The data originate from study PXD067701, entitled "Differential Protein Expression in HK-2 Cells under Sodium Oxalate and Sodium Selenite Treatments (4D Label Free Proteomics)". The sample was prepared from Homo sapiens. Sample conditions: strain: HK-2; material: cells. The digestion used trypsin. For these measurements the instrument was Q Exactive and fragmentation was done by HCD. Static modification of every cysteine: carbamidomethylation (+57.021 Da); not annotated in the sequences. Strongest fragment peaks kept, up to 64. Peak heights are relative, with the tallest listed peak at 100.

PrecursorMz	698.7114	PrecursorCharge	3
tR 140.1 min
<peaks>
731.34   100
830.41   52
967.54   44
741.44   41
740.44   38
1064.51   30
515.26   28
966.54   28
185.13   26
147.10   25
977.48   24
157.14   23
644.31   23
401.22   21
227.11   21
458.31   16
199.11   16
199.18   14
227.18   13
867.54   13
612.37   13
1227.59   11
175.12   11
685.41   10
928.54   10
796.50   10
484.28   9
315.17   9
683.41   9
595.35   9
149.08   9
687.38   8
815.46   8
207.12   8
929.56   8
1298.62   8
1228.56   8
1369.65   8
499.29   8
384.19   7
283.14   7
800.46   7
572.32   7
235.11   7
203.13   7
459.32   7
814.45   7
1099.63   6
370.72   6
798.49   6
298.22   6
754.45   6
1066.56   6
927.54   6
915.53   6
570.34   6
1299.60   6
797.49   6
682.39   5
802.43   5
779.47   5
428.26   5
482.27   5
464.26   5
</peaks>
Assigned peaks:
- 157.14: a2
- 175.12: y1
- 185.13: b2
- 199.11: PE-28 internal
- 199.18: LL-28 internal
- 227.11: PE internal
- 227.18: LL internal
- 298.22: b3
- 315.17: LSN internal
- 384.19: y3-17
- 401.22: y3
- 428.26: LLSN internal
- 499.29: b5
- 515.26: y4
- 595.35: b6-17
- 612.37: b6
- 644.31: y5
- 731.34: y6
- 779.47: b8-17
- 796.50: b8
- 830.41: y7
- 867.54: b9
- 977.48: y8
- 1064.51: y9
- 1099.63: b11-18
- 1227.59: y10
- 1298.62: y11
- 1369.65: y12
Sequences that fit:
1. ALLSNILAAYSFVSENPER: 0.99
PTMs: none; Theoretical neutral mass: 2093.0793 Da; Error: +15.8 ppm; Bonds covered: 15 of 18; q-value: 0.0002; Protein: Protein eva-1 homolog A (EVA1A, Q9H8M9); Location: 15-33; Cleavage: one end was not made by the enzyme; Order not fixed by the main ion series: A1-L2, S4-N5, P17-E18